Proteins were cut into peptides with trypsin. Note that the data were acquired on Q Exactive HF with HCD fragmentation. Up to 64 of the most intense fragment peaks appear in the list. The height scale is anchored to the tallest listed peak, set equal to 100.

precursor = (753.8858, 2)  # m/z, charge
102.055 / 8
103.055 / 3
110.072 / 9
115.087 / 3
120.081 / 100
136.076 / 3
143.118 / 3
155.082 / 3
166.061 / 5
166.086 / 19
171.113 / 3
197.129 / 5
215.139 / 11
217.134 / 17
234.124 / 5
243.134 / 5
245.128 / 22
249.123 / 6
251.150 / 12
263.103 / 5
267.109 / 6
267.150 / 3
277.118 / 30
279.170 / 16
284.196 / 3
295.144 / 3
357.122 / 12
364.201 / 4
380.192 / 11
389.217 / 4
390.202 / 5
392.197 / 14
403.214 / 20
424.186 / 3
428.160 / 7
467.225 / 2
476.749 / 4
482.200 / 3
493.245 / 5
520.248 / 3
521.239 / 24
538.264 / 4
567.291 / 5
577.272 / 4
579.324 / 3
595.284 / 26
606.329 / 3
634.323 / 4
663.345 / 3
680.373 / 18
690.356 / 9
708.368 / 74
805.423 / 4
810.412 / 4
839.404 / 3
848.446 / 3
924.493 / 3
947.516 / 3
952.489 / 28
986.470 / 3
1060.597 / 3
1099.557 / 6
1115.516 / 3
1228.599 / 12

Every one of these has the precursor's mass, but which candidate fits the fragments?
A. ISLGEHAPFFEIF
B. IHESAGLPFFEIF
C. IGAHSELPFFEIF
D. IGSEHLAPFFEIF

B

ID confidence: 99%
Explained peaks: 102.055 immonium E, 110.072 immonium H, 120.081 immonium F, 143.118 internal GL-CO, 166.086 y1+, 171.113 internal GL, 215.139 internal EI-CO, 217.134 internal PF-CO, 243.134 internal EI, 245.128 internal PF, 249.123 internal FE-CO, 251.150 b2+, 267.109 internal HE, 267.150 internal FF-CO, 277.118 internal FE, 279.170 y2+, 295.144 internal FF, 380.192 b3+, 390.202 y3-H2O+, 392.197 internal PFF, 403.214 b8++, 424.186 internal FFE, 467.225 b4+, 476.749 b9++, 520.248 b5-H2O+, 521.239 internal PFFE, 538.264 b5+, 567.291 a6+, 577.272 b6-H2O+, 595.284 b6+, 634.323 internal PFFEI, 680.373 a7+, 690.356 b7-H2O+, 708.368 b7+, 805.423 b8+, 924.493 a9+, 952.489 b9+, 1099.557 b10+, 1228.599 b11+